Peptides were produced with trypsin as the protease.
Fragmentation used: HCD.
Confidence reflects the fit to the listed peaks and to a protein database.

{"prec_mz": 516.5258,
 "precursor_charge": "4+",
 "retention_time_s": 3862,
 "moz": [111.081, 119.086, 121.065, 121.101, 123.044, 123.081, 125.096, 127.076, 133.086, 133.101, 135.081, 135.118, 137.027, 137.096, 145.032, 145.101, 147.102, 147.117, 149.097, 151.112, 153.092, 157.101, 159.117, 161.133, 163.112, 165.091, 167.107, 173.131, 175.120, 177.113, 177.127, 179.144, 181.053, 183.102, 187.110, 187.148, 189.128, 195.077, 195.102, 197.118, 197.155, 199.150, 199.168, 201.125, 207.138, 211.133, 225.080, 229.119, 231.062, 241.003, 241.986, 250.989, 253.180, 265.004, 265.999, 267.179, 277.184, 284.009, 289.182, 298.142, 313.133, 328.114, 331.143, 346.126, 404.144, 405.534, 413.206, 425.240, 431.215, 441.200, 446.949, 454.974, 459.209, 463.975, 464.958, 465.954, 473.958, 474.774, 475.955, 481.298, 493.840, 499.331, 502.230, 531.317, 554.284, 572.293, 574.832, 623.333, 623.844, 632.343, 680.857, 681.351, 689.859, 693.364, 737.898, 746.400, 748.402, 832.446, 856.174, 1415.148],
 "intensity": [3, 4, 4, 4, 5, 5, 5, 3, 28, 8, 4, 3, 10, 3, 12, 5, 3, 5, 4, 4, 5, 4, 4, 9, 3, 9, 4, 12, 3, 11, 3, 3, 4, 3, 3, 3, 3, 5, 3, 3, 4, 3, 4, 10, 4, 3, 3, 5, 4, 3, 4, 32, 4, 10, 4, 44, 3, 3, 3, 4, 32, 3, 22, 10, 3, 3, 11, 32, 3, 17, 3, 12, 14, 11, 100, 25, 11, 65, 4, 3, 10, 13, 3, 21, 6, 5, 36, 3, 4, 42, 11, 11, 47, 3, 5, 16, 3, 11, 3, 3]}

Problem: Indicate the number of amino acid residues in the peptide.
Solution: 18 amino acid residues.

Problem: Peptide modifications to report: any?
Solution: No, nothing to report.

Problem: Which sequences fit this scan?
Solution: ETDLLLDDSLVSIFGNRR
Reliability: almost certain

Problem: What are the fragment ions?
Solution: 175.120 y1 | 328.114 b3-H2O | 346.126 b3 | 425.240 y7++ | 431.215 a4 | 441.200 b4-H2O | 459.209 b4 | 474.774 y8++ | 531.317 y9++ | 554.284 b5-H2O | 572.293 b5 | 574.832 y10++ | 623.333 y11-H2O++ | 632.343 y11++ | 680.857 y12-H2O++ | 681.351 y12-NH3++ | 689.859 y12++ | 746.400 y13++ | 832.446 y7-NH3